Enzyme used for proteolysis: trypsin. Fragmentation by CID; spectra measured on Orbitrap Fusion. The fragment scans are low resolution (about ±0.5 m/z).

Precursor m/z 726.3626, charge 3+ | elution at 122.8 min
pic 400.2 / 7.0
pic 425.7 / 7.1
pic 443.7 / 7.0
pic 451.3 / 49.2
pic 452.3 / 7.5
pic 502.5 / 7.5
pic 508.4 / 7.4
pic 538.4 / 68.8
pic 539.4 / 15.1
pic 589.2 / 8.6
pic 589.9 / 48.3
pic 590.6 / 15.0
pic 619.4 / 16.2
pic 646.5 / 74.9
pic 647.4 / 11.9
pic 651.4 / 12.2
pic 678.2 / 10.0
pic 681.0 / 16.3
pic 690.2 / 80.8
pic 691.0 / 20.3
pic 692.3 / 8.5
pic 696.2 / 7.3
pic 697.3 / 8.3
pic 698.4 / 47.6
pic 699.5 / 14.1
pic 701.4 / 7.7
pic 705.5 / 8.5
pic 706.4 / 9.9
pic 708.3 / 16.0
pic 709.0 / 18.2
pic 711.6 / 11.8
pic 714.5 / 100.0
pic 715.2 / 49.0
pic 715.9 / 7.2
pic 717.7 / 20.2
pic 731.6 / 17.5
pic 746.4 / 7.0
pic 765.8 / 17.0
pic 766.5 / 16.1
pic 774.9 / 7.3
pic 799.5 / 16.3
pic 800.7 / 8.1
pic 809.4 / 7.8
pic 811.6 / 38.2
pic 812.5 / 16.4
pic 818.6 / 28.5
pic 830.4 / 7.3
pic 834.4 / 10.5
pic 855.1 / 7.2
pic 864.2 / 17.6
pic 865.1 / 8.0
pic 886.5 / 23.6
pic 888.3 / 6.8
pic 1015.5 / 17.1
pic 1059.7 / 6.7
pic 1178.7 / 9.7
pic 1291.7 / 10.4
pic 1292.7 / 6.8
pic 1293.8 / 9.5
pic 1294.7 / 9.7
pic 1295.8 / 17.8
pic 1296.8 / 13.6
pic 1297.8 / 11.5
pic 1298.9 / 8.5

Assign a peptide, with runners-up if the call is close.
[TMTpro]-AEMYSEYLSTC[Carbamidomethyl]SK[TMTpro]
Est. probability: 99%

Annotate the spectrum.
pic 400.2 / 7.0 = ?
pic 425.7 / 7.1 = ?
pic 443.7 / 7.0 = ?
pic 451.3 / 49.2 = y1
pic 452.3 / 7.5 = y1 13C
pic 502.5 / 7.5 = ?
pic 508.4 / 7.4 = b6++
pic 538.4 / 68.8 = y2
pic 539.4 / 15.1 = y2 13C
pic 589.2 / 8.6 = ?
pic 589.9 / 48.3 = b7++
pic 590.6 / 15.0 = ?
pic 619.4 / 16.2 = ?
pic 646.5 / 74.9 = y8++ or b8++
pic 647.4 / 11.9 = ?
pic 651.4 / 12.2 = ?
pic 678.2 / 10.0 = ?
pic 681.0 / 16.3 = b9-H2O++ or y9-H2O++
pic 690.2 / 80.8 = y9++ or b9++
pic 691.0 / 20.3 = ?
pic 692.3 / 8.5 = ?
pic 696.2 / 7.3 = ?
pic 697.3 / 8.3 = ?
pic 698.4 / 47.6 = y3
pic 699.5 / 14.1 = y3 13C
pic 701.4 / 7.7 = ?
pic 705.5 / 8.5 = ?
pic 706.4 / 9.9 = ?
pic 708.3 / 16.0 = ?
pic 709.0 / 18.2 = ?
pic 711.6 / 11.8 = ?
pic 714.5 / 100.0 = ?
pic 715.2 / 49.0 = ?
pic 715.9 / 7.2 = ?
pic 717.7 / 20.2 = ?
pic 731.6 / 17.5 = ?
pic 746.4 / 7.0 = ?
pic 765.8 / 17.0 = ?
pic 766.5 / 16.1 = ?
pic 774.9 / 7.3 = ?
pic 799.5 / 16.3 = y4 or b4
pic 800.7 / 8.1 = ?
pic 809.4 / 7.8 = ?
pic 811.6 / 38.2 = b11-H2O++
pic 812.5 / 16.4 = ?
pic 818.6 / 28.5 = ?
pic 830.4 / 7.3 = ?
pic 834.4 / 10.5 = ?
pic 855.1 / 7.2 = b12-H2O++
pic 864.2 / 17.6 = b12++
pic 865.1 / 8.0 = ?
pic 886.5 / 23.6 = y5 or b5
pic 888.3 / 6.8 = ?
pic 1015.5 / 17.1 = b6
pic 1059.7 / 6.7 = ?
pic 1178.7 / 9.7 = b7
pic 1291.7 / 10.4 = y8 or b8
pic 1292.7 / 6.8 = ?
pic 1293.8 / 9.5 = ?
pic 1294.7 / 9.7 = ?
pic 1295.8 / 17.8 = ?
pic 1296.8 / 13.6 = ?
pic 1297.8 / 11.5 = ?
pic 1298.9 / 8.5 = ?

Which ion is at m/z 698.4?
Ion y3 is the peak at m/z 698.4: the last 3 residues (CSK), charge 1+.

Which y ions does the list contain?
y1, y2 and y3.